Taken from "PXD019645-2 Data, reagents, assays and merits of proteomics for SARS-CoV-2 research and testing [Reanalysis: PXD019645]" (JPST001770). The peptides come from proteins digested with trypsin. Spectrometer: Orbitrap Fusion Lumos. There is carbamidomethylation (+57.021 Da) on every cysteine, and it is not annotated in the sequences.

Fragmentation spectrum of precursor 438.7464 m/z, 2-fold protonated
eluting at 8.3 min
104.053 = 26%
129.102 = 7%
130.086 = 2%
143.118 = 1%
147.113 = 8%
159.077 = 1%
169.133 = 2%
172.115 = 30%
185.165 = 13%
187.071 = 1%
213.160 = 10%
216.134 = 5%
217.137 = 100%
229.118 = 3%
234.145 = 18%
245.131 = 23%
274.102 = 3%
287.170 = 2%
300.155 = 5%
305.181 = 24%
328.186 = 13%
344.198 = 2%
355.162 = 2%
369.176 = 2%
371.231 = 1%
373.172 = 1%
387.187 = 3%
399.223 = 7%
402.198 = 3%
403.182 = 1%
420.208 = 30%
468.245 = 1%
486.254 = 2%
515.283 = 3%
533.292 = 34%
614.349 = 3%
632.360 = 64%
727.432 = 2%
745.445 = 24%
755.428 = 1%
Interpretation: MLVIDASK [0.99]
Mods: none
Theoretical neutral mass: 875.4786 Da
Precursor error: -0.4 ppm
Backbone bonds with an ion: 7 of 7
Matched peaks: {"147.113": "y1+", "234.145": "y2+", "305.181": "y3+", "420.208": "y4+", "533.292": "y5+", "632.360": "y6+", "745.445": "y7+", "245.131": "b2+", "344.198": "b3+", "129.102": "y1-H2O+", "130.086": "y1-NH3+", "216.134": "y2-H2O+", "287.170": "y3-H2O+", "402.198": "y4-H2O+", "403.182": "y4-NH3+", "515.283": "y5-H2O+", "614.349": "y6-H2O+", "727.432": "y7-H2O+", "217.137": "a2+", "159.077": "internal-AS", "185.165": "internal-LV-CO", "187.071": "internal-DA", "213.160": "internal-LV", "229.118": "internal-ID", "274.102": "internal-DAS", "300.155": "internal-IDA", "328.186": "internal-VID", "387.187": "internal-IDAS", "399.223": "internal-VIDA", "104.053": "imm. M"}